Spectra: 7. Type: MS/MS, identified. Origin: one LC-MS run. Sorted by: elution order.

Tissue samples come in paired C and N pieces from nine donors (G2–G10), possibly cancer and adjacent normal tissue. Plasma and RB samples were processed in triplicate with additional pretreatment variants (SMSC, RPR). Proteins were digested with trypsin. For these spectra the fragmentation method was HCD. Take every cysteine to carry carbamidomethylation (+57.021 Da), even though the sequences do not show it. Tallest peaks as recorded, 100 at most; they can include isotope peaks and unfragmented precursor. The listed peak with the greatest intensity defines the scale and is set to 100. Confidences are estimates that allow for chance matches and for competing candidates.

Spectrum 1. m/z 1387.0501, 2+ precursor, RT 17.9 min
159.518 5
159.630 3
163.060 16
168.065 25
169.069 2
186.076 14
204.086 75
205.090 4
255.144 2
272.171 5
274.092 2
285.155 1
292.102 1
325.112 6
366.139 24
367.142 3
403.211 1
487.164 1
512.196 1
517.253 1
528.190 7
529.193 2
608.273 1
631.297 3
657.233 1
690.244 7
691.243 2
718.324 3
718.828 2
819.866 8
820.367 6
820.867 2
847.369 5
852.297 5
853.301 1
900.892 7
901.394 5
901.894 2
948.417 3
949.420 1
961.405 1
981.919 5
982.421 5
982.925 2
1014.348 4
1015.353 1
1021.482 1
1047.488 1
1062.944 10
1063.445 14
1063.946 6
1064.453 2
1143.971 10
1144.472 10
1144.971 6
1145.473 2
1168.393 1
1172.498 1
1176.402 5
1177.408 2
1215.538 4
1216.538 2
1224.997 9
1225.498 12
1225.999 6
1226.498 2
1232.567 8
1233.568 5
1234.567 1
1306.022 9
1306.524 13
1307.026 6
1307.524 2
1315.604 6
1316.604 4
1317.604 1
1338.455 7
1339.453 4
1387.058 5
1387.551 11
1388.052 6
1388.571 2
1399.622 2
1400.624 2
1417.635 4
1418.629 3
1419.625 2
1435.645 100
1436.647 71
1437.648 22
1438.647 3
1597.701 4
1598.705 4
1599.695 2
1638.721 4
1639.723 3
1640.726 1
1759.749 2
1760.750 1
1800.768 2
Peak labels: 272.171 y2, 403.211 y3, 517.253 y4, 631.297 y5, 847.369 y7, 948.417 y8, 1047.488 y9, 285.155 b3, 961.405 b9, 255.144 y2-NH3, 168.065 HexNAc-2H2O, 186.076 HexNAc-H2O, 204.086 HexNAc, 366.139 HexHexNAc, 528.190 Hex2HexNAc, 718.324 Y1++, 819.866 Y2++, 900.892 Y3++, 981.919 Y4++, 1062.944 Y5++, 1232.567 Y0, 1435.645 Y1, 1638.721 Y2, 1800.768 Y3, 1387.058 p++, 169.069 HexNAc-2H2O M+1, 205.090 HexNAc M+1, 367.142 HexHexNAc M+1, 529.193 Hex2HexNAc M+1, 718.828 Y1++ M+1, 820.367 Y2++ M+1, 820.867 Y2++ M+2, 901.394 Y3++ M+1, 901.894 Y3++ M+2, 949.420 y8 M+1, 982.421 Y4++ M+1, 982.925 Y4++ M+2, 1063.445 Y5++ M+1, 1063.946 Y5++ M+2, 1064.453 Y5++ M+3, 1233.568 Y0 M+1, 1234.567 Y0 M+2, 1387.551 p++ M+1, 1388.052 p++ M+2, 1436.647 Y1 M+1, 1437.648 Y1 M+2, 1438.647 Y1 M+3, 1639.723 Y2 M+1, 1640.726 Y2 M+2
Proposed peptide: ANVTSENNMPR plus an N-glycan near 1541 Da; its composition is open [good, 90%]

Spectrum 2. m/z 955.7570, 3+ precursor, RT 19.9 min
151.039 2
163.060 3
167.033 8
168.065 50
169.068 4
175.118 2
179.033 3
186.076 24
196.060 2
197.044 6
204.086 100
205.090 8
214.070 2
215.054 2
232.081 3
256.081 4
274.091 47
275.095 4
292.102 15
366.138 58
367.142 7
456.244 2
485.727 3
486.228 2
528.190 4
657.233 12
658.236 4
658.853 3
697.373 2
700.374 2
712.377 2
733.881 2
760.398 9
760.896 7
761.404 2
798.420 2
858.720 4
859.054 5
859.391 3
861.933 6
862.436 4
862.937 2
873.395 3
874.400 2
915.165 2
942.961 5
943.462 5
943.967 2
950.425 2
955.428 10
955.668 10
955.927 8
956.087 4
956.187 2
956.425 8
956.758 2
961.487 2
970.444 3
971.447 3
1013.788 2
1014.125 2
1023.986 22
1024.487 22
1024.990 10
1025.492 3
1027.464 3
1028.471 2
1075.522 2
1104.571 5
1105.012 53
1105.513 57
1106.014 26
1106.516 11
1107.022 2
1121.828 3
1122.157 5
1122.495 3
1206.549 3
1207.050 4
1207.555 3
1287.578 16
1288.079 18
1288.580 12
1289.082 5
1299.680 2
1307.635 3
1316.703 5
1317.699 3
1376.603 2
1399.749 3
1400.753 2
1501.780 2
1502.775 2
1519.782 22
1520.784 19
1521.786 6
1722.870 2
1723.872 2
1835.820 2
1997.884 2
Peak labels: 175.118 y1, 697.373 y6, 798.420 y7, 961.487 y8, 1075.522 y9, 168.065 HexNAc-2H2O, 186.076 HexNAc-H2O, 204.086 HexNAc, 274.091 NeuAc-H2O, 292.102 NeuAc, 366.138 HexHexNAc, 528.190 Hex2HexNAc, 657.233 HexHexNAcNeuAc, 658.853 Y0++, 760.398 Y1++, 861.933 Y2++, 942.961 Y3++, 1023.986 Y4++, 1105.012 Y5++, 1316.703 Y0, 1519.782 Y1, 1722.870 Y2, 169.068 HexNAc-2H2O M+1, 205.090 HexNAc M+1, 275.095 NeuAc-H2O M+1, 367.142 HexHexNAc M+1, 658.236 HexHexNAcNeuAc M+1, 760.896 Y1++ M+1, 761.404 Y1++ M+2, 862.436 Y2++ M+1, 862.937 Y2++ M+2, 943.462 Y3++ M+1, 943.967 Y3++ M+2, 1024.487 Y4++ M+1, 1024.990 Y4++ M+2, 1025.492 Y4++ M+3, 1105.513 Y5++ M+1, 1106.014 Y5++ M+2, 1106.516 Y5++ M+3, 1317.699 Y0 M+1, 1520.784 Y1 M+1, 1521.786 Y1 M+2, 1723.872 Y2 M+1
Proposed peptide: KLNYTLSQGHR with an N-glycan of about 1549 Da, composition not settled [good, 90%]

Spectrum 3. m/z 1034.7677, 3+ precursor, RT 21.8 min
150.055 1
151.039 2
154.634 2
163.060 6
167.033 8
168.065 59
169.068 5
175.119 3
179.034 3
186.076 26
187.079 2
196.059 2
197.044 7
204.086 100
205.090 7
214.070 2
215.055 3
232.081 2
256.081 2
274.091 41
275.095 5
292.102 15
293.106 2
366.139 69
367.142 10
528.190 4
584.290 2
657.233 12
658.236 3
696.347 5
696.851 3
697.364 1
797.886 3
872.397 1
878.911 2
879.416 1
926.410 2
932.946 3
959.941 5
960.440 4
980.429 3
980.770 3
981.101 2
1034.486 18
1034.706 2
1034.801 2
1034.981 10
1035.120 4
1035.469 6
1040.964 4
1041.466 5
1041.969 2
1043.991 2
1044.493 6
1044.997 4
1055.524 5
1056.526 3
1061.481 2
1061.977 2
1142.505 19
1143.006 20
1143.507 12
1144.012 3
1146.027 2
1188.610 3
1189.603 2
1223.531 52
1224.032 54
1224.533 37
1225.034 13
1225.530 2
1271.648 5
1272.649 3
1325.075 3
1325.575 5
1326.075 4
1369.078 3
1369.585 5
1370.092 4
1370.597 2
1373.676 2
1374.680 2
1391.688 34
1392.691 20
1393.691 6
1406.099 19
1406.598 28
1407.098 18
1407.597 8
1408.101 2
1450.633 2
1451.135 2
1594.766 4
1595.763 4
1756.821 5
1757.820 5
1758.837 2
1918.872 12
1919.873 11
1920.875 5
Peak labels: 175.119 y1, 584.290 y5, 697.364 y6, 168.065 HexNAc-2H2O, 186.076 HexNAc-H2O, 204.086 HexNAc, 274.091 NeuAc-H2O, 292.102 NeuAc, 366.139 HexHexNAc, 528.190 Hex2HexNAc, 657.233 HexHexNAcNeuAc, 696.347 Y1++, 797.886 Y2++, 878.911 Y3++, 959.941 Y4++, 1040.964 Y5++, 1188.610 Y0, 1391.688 Y1, 1594.766 Y2, 1756.821 Y3, 1918.872 Y4, 169.068 HexNAc-2H2O M+1, 187.079 HexNAc-H2O M+1, 205.090 HexNAc M+1, 275.095 NeuAc-H2O M+1, 293.106 NeuAc M+1, 367.142 HexHexNAc M+1, 658.236 HexHexNAcNeuAc M+1, 696.851 Y1++ M+1, 879.416 Y3++ M+1, 960.440 Y4++ M+1, 1041.466 Y5++ M+1, 1041.969 Y5++ M+2, 1392.691 Y1 M+1, 1393.691 Y1 M+2, 1595.763 Y2 M+1, 1757.820 Y3 M+1, 1758.837 Y3 M+2, 1919.873 Y4 M+1, 1920.875 Y4 M+2
Proposed peptide: LN[Glycan:HexNAc4Hex5NeuAc1]YTLSQGHR [good, 90%]

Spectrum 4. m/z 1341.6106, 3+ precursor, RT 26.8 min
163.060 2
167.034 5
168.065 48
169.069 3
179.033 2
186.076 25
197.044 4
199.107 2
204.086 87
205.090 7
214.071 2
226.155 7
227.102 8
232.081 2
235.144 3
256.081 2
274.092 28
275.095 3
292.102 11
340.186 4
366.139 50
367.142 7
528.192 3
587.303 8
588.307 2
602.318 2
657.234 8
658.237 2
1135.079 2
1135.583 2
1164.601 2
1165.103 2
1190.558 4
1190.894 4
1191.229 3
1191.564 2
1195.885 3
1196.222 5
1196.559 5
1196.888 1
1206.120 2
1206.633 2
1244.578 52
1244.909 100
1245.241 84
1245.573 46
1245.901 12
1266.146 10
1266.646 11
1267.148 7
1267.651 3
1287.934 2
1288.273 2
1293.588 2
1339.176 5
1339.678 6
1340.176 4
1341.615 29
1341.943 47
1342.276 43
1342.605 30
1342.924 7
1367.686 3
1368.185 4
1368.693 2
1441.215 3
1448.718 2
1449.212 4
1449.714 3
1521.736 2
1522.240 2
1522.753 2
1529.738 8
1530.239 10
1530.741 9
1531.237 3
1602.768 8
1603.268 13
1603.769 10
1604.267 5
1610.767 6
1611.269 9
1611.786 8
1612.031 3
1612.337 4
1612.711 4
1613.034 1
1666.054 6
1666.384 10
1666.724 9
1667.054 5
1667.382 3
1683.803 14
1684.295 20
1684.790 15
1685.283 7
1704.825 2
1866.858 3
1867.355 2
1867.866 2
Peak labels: 587.303 y5, 602.318 b5, 235.144 a2, 168.065 HexNAc-2H2O, 186.076 HexNAc-H2O, 204.086 HexNAc, 274.092 NeuAc-H2O, 292.102 NeuAc, 366.139 HexHexNAc, 528.192 Hex2HexNAc, 657.234 HexHexNAcNeuAc, 1164.601 Y0++, 1266.146 Y1++, 1339.176 Y1+Fuc++, 1367.686 Y2++, 1448.718 Y3++, 1529.738 Y4++, 1610.767 Y5++, 1341.615 p+++, 199.107 internal PE-CO, 226.155 internal PK, 227.102 internal PE, 340.186 internal PEL, 169.069 HexNAc-2H2O M+1, 205.090 HexNAc M+1, 275.095 NeuAc-H2O M+1, 367.142 HexHexNAc M+1, 588.307 y5 M+1, 658.237 HexHexNAcNeuAc M+1, 1165.103 Y0++ M+1, 1266.646 Y1++ M+1, 1267.148 Y1++ M+2, 1267.651 Y1++ M+3, 1339.678 Y1+Fuc++ M+1, 1340.176 Y1+Fuc++ M+2, 1341.943 p+++ M+1, 1342.276 p+++ M+2, 1342.605 p+++ M+3, 1368.185 Y2++ M+1, 1368.693 Y2++ M+2, 1449.212 Y3++ M+1, 1449.714 Y3++ M+2, 1530.239 Y4++ M+1, 1530.741 Y4++ M+2, 1531.237 Y4++ M+3, 1611.269 Y5++ M+1
Proposed peptide: VYPELPKPSISSN[Glycan:HexNAc3Hex4Fuc1NeuAc1]NSKPVEDK [good, 90%]

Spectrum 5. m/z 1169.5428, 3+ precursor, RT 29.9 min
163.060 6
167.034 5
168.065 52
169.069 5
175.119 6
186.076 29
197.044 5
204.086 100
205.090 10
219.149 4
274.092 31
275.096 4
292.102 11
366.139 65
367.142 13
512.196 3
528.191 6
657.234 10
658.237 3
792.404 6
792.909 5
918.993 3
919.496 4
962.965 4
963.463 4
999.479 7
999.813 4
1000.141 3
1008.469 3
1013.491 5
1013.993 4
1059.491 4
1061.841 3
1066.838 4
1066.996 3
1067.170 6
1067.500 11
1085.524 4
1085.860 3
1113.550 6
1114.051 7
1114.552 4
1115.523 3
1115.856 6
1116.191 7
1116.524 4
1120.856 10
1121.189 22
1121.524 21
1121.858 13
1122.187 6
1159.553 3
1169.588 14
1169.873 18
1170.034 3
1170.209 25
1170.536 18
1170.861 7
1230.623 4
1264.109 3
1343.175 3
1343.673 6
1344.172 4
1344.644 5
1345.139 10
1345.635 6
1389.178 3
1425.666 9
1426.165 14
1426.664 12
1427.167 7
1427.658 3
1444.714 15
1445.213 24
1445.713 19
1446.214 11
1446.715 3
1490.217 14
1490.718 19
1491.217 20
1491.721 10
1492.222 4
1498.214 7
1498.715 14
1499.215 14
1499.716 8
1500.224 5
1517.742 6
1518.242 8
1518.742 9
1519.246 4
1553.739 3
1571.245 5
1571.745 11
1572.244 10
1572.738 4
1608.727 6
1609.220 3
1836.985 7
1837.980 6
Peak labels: 175.119 y1, 1008.469 y17++, 219.149 a2, 168.065 HexNAc-2H2O, 186.076 HexNAc-H2O, 204.086 HexNAc, 366.139 HexHexNAc, 528.191 Hex2HexNAc, 1115.523 Y3+++, 1490.217 Y1++, 169.069 HexNAc-2H2O M+1, 205.090 HexNAc M+1, 367.142 HexHexNAc M+1, 1115.856 Y3+++ M+1, 1116.191 Y3+++ M+2, 1116.524 Y3+++ M+3, 1490.718 Y1++ M+1, 1491.217 Y1++ M+2, 1491.721 Y1++ M+3
Proposed peptide: FVNVTVTPEDQCRPNNVCTGVLTR plus an N-glycan near 730 Da; its composition is open [good, 90%]

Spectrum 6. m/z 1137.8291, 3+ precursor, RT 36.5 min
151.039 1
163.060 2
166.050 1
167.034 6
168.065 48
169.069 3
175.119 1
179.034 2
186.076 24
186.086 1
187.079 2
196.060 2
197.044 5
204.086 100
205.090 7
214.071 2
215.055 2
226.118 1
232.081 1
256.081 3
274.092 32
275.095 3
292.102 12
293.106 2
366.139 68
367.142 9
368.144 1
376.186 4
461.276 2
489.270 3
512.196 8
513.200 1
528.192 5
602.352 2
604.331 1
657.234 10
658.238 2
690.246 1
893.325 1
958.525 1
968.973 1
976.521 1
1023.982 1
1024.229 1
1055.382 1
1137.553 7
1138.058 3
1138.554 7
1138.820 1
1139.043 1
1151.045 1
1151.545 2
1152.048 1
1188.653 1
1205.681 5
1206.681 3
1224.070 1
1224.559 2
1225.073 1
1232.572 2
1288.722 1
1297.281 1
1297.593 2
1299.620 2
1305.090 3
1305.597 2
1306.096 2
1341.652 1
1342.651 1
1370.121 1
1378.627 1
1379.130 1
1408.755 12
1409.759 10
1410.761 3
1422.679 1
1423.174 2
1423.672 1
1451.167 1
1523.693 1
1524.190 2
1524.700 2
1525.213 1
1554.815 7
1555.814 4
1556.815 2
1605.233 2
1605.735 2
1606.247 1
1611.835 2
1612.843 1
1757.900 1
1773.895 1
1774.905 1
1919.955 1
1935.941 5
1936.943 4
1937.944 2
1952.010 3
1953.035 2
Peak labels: 604.331 y5, 376.186 b3, 489.270 b4, 602.352 b5, 461.276 a4, 168.065 HexNAc-2H2O, 186.076 HexNAc-H2O, 204.086 HexNAc, 274.092 NeuAc-H2O, 292.102 NeuAc, 366.139 HexHexNAc, 512.196 HexHexNAcFuc, 528.192 Hex2HexNAc, 657.234 HexHexNAcNeuAc, 1205.681 Y0, 1408.755 Y1, 1554.815 Y1+Fuc, 1611.835 Y2, 1757.900 Y2+Fuc, 1935.941 Y4, 169.069 HexNAc-2H2O M+1, 187.079 HexNAc-H2O M+1, 205.090 HexNAc M+1, 275.095 NeuAc-H2O M+1, 293.106 NeuAc M+1, 367.142 HexHexNAc M+1, 368.144 HexHexNAc M+2, 513.200 HexHexNAcFuc M+1, 658.238 HexHexNAcNeuAc M+1, 1206.681 Y0 M+1, 1409.759 Y1 M+1, 1410.761 Y1 M+2, 1555.814 Y1+Fuc M+1, 1556.815 Y1+Fuc M+2, 1612.843 Y2 M+1, 1936.943 Y4 M+1, 1937.944 Y4 M+2
Proposed peptide: LDFIILNETK carrying about 2206 Da of N-glycan of unsettled composition [good, 90%]

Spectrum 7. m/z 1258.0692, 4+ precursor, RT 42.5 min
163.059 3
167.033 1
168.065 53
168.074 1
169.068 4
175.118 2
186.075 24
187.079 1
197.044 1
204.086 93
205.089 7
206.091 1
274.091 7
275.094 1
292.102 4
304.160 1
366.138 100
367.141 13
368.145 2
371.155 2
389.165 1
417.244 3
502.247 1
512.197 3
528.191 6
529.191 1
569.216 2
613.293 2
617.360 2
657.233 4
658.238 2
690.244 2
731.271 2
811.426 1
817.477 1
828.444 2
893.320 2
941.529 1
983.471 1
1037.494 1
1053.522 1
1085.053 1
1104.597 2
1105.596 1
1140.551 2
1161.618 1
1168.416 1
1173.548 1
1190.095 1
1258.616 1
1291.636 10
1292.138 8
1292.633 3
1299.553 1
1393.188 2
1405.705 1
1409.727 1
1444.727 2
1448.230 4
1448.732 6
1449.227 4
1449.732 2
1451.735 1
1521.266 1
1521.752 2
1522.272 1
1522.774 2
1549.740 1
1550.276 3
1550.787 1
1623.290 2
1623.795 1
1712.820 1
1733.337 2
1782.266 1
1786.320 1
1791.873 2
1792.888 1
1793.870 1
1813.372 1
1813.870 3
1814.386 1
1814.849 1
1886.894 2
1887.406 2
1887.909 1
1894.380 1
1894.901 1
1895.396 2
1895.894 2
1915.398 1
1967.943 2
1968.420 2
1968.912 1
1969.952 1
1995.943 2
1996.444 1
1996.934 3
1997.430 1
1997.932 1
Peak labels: 175.118 y1, 389.165 b4, 502.247 b5, 828.444 b8, 941.529 b9, 1104.597 b10, 1161.618 b11, 1444.727 b14, 371.155 b4-H2O, 811.426 b8-NH3, 168.065 HexNAc-2H2O, 186.075 HexNAc-H2O, 204.086 HexNAc, 366.138 HexHexNAc, 512.197 HexHexNAcFuc, 528.191 Hex2HexNAc, 1448.230 Y1++, 1521.266 Y1+Fuc++, 169.068 HexNAc-2H2O M+1, 187.079 HexNAc-H2O M+1, 205.089 HexNAc M+1, 206.091 HexNAc M+2, 367.141 HexHexNAc M+1, 368.145 HexHexNAc M+2, 529.191 Hex2HexNAc M+1, 1105.596 b10 M+1, 1448.732 Y1++ M+1, 1449.227 Y1++ M+2, 1449.732 Y1++ M+3
Proposed peptide: SDSVILNVLYGPDAPTISPLNTSYR plus an N-glycan near 2337 Da; its composition is open [good, 90%]